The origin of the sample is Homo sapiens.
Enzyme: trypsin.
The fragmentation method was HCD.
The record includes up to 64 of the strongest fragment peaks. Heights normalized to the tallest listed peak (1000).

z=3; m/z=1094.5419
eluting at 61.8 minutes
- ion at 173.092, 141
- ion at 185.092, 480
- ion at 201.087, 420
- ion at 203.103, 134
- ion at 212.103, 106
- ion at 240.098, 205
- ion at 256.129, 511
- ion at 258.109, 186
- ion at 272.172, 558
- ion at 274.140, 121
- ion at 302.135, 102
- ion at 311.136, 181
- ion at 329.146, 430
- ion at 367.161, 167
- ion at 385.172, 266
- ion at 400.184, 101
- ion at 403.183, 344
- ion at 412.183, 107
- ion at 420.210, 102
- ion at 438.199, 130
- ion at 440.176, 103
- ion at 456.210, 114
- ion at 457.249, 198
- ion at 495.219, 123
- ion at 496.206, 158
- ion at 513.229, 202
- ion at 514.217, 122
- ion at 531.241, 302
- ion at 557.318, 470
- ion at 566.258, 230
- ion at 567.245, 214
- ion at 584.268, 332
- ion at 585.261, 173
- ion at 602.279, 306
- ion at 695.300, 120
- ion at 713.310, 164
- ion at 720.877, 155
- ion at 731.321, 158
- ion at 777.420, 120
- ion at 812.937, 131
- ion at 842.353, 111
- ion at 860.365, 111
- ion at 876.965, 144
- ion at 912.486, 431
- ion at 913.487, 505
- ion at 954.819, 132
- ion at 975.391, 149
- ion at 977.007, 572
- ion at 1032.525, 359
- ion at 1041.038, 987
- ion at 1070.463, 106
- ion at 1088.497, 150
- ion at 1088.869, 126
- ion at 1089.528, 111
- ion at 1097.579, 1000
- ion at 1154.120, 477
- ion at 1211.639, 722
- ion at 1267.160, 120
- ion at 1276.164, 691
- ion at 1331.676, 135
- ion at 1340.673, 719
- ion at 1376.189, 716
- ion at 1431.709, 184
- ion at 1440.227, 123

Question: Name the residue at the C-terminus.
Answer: R = arginine.

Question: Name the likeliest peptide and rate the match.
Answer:
* TTAEQAEEDLLQEAQALAEVLDLQDREPR | 0.99

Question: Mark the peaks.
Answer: 173.09 = TA internal | 185.09 = b2-H2O | 201.09 = AE internal | 203.10 = b2 | 240.10 = EQ-H2O internal | 256.13 = b3-H2O | 258.11 = EQ internal | 272.17 = y2 | 274.14 = b3 | 302.14 = TAE internal | 311.14 = AEQ-H2O internal | 329.15 = AEQ internal | 385.17 = b4-H2O | 400.18 = AEQA internal | 403.18 = b4 | 457.25 = y7 2+ | 513.23 = b5-H2O | 514.22 = b5-NH3 | 531.24 = b5 | 557.32 = y4 | 584.27 = b6-H2O | 602.28 = b6 | 713.31 = b7-H2O | 720.88 = y12 2+ | 731.32 = b7 | 777.42 = y13 2+ | 812.94 = y14 2+ | 842.35 = b8-H2O | 860.37 = b8 | 876.97 = y15 2+ | 912.49 = y16 2+ | 913.49 = y7 | 975.39 = b9 | 977.01 = y17 2+ | 1032.53 = y18-NH3 2+ | 1041.04 = y18 2+ | 1070.46 = b10-H2O | 1088.87 = prec-NH3 3+ | 1097.58 = y19 2+ | 1154.12 = y20 2+ | 1211.64 = y21 2+ | 1267.16 = y22-H2O 2+ | 1276.16 = y22 2+ | 1331.68 = y23-H2O 2+ | 1340.67 = y23 2+ | 1376.19 = y24 2+ | 1431.71 = y25-NH3 2+ | 1440.23 = y25 2+